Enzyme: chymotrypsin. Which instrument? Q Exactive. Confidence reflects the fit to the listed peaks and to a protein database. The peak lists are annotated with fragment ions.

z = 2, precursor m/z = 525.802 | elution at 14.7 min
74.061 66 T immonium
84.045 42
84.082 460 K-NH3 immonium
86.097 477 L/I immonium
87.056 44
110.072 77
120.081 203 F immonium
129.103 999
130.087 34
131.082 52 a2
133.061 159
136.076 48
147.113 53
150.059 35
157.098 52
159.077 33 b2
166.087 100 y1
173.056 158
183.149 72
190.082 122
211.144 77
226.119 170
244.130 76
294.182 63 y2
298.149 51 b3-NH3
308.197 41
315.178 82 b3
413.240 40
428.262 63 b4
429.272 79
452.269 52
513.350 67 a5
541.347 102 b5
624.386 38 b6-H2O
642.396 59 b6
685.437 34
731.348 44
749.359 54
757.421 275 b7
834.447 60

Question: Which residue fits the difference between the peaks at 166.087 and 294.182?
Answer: Observed difference: 128.095. Matching residue: lysine (K). Residue mass: 128.095.

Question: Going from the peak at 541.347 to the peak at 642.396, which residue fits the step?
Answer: A difference of 101.049 is observed; it matches threonine (T), residue mass 101.048.

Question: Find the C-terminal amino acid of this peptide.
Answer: Phenylalanine (F)

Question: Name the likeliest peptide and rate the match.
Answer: SARIITDKF (confidence 0.99)